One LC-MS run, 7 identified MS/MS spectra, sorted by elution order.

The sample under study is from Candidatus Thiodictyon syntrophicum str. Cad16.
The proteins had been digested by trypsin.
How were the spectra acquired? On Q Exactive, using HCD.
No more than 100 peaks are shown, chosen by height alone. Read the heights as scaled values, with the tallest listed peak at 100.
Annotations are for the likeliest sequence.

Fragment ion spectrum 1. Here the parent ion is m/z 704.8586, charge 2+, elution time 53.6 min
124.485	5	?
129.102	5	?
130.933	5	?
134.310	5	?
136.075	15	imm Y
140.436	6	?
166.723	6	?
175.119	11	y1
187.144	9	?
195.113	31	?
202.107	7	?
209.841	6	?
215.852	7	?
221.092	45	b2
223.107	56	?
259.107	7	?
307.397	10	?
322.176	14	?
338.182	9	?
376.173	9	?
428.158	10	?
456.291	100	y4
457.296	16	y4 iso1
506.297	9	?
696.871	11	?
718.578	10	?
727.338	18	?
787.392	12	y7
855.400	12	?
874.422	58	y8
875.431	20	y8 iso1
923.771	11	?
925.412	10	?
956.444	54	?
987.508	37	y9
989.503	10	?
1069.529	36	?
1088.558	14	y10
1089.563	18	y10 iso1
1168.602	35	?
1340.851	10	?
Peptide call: YGVTLSSEDPALR as its M+1 isotope (confident)

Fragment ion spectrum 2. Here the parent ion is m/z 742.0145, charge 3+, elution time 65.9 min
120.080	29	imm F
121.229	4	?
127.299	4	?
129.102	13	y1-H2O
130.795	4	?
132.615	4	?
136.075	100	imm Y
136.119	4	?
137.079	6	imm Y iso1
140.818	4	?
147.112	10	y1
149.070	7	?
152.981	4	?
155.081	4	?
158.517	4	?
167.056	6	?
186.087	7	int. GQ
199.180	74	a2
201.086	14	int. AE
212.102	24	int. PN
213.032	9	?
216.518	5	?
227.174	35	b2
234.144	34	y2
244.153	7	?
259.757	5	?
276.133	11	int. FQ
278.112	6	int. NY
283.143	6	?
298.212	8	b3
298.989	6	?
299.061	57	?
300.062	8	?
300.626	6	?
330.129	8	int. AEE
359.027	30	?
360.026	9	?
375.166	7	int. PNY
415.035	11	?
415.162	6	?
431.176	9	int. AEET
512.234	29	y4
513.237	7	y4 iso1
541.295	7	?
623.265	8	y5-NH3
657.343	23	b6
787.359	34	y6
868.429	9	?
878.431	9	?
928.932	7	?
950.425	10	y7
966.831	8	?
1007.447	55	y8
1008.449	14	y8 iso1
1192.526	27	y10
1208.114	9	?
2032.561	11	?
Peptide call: IIAEETPNYGQGYFQYDSK as its M+1 isotope (confident)

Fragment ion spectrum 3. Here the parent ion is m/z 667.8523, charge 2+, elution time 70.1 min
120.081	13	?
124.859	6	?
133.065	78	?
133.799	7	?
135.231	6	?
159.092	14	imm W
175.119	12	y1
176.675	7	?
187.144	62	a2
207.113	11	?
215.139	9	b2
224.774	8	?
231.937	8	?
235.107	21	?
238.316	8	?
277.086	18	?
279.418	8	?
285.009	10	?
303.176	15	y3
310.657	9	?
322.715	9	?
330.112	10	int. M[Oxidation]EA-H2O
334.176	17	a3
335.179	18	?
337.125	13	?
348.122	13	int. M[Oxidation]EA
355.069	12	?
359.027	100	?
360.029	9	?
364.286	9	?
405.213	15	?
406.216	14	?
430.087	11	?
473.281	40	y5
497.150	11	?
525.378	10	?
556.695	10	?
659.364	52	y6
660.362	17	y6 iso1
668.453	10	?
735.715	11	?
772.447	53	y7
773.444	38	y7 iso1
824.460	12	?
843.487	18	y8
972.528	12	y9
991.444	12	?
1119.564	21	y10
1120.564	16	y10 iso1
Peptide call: TLM[Oxidation]EALWAVGAR as its M+1 isotope (confident)

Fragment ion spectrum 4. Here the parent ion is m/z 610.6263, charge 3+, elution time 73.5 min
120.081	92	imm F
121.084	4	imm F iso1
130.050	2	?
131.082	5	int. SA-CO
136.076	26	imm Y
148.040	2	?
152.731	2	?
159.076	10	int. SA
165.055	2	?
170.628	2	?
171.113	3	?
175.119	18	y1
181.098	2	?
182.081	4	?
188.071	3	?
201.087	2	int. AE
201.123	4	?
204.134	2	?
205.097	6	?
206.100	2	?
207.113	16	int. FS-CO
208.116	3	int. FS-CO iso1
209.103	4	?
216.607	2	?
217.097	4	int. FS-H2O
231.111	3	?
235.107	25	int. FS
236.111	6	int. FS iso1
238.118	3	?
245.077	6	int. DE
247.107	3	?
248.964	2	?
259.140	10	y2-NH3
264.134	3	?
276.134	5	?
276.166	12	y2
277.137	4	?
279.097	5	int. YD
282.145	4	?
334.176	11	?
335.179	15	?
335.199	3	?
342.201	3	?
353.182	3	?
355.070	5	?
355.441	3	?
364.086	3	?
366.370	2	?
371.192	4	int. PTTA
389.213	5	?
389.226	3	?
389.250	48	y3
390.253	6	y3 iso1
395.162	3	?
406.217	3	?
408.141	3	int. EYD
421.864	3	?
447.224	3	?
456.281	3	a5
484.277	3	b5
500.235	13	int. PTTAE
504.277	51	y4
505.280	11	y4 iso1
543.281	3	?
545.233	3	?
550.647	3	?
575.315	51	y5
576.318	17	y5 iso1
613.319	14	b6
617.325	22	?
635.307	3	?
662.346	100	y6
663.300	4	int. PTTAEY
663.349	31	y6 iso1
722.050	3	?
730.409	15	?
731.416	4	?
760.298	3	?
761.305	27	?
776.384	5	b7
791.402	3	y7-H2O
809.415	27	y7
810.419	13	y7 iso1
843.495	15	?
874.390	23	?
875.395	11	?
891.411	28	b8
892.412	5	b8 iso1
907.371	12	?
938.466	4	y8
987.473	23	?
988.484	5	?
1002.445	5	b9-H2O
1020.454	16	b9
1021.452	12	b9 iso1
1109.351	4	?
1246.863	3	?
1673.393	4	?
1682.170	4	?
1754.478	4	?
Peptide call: LPTTAEYDEFSADLTR as its M+1 isotope (confident)

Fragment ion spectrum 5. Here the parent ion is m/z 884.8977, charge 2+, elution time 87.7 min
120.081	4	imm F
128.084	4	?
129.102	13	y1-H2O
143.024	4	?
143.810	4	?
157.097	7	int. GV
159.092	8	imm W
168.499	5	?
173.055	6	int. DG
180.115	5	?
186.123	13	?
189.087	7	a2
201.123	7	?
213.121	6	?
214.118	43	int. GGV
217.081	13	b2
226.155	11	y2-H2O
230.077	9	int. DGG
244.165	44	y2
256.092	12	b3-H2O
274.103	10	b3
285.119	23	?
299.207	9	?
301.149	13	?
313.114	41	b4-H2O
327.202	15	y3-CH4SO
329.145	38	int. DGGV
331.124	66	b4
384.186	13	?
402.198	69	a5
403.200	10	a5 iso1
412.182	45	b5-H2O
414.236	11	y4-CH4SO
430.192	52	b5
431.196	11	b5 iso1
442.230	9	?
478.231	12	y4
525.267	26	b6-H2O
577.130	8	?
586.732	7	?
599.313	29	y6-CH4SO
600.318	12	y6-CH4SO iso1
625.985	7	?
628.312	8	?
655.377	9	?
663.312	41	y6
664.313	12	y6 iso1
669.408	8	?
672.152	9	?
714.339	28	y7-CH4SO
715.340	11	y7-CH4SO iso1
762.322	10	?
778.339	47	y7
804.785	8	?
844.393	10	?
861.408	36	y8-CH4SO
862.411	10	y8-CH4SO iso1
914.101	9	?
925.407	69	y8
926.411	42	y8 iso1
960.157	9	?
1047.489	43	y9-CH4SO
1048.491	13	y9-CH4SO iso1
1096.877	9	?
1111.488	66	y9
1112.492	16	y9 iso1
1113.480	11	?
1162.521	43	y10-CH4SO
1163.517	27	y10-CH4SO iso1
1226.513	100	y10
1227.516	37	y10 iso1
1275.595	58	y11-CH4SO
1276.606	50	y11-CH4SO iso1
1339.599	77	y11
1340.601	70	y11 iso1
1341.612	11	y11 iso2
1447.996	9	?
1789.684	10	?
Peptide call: TDGGVLDWFDANSM[Oxidation]PK (confident)

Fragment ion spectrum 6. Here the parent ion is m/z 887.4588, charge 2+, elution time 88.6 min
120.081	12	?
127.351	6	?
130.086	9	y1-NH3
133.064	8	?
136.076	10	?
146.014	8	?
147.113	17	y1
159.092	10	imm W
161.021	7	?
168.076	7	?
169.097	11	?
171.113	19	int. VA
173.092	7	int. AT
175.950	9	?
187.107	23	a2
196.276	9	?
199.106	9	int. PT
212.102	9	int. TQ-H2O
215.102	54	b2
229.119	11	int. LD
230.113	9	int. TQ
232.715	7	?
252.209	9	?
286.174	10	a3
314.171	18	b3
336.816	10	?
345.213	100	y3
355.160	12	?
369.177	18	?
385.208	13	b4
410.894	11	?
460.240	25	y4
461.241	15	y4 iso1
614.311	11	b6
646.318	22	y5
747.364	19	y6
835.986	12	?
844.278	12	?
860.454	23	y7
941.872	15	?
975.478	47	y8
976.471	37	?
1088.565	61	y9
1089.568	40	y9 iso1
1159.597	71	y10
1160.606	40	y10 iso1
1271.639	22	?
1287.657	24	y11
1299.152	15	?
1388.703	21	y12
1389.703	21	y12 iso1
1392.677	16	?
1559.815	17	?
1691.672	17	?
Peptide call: VDVATQALDLTWDPTK as its M+1 isotope (confident)

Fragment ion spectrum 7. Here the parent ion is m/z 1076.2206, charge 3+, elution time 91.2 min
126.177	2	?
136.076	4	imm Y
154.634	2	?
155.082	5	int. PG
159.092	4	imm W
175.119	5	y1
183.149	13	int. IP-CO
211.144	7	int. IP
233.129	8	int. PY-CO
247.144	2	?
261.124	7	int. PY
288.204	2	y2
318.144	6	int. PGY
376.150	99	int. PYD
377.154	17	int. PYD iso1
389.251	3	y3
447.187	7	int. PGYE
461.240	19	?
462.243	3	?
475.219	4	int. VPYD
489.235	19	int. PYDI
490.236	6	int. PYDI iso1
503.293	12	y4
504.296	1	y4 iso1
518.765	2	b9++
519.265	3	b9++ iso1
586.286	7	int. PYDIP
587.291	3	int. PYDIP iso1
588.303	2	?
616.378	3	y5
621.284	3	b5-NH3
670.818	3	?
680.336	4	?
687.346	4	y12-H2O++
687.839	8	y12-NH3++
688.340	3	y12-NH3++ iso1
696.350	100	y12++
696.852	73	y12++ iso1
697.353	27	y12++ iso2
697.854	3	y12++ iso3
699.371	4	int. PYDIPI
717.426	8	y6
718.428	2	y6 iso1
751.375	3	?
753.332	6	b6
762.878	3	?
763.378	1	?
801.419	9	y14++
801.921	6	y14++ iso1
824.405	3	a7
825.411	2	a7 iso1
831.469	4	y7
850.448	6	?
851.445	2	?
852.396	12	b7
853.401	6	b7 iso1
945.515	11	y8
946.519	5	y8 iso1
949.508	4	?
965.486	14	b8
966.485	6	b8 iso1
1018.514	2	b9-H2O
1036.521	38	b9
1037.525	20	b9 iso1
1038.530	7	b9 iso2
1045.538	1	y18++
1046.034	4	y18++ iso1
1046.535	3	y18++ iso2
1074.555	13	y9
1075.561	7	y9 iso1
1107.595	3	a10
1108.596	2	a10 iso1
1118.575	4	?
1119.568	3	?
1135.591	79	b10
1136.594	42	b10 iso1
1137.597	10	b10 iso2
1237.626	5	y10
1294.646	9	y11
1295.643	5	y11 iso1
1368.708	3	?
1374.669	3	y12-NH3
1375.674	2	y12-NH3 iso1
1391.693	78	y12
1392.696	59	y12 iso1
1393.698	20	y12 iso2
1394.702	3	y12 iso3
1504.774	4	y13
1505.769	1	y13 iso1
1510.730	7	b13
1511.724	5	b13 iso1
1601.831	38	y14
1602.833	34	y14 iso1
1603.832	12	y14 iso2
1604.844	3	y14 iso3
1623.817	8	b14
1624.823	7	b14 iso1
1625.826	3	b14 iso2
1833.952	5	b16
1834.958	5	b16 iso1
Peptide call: WVNTHDVLAVPYDIPIPGYENNTINTLR as its M+2 isotope (confident)